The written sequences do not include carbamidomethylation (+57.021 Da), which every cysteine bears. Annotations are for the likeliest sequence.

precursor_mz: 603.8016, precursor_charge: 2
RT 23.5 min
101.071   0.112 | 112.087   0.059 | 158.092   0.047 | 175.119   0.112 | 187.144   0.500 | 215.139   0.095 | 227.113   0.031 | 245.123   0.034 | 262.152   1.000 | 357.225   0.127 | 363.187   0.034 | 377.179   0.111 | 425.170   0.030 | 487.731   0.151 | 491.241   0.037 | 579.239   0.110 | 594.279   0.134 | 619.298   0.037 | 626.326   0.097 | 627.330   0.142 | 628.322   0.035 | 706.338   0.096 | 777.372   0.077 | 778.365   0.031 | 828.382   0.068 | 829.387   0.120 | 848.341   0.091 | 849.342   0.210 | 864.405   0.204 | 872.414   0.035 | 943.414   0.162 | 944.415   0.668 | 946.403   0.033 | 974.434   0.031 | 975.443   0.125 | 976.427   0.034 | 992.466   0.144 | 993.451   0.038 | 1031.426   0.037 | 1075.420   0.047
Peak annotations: 363.187: y3; 491.241: y4; 619.298: y5; 706.338: y6; 777.372: y7; 864.405: y8; 992.466: y9; 215.139: b2; 975.443: y9-NH3; 487.731: y9-H2O++; 187.144: a2; 101.071: imm(Q)
First choice: TIQSASQQTDK [high, 99%]
Share of listed intensity explained: 31%
Bond coverage: 7 of 10
Likely co-fragmented peptide: ISRPGDSDDSR [z=2] - 175.119: y1; 262.152: y2; 357.225: b3; 377.179: y3; 579.239: y5; 626.326: b6; 828.382: b8; 848.341: y8; 943.414: b9

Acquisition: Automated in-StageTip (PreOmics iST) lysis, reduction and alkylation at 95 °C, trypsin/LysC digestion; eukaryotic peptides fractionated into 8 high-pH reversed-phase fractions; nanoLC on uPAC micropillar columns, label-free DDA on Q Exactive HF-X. Sample conditions: organism: Gallus gallus; fraction: high-pH fraction 7. Proteins were subjected to digestion with trypsin. Fragmentation used: HCD.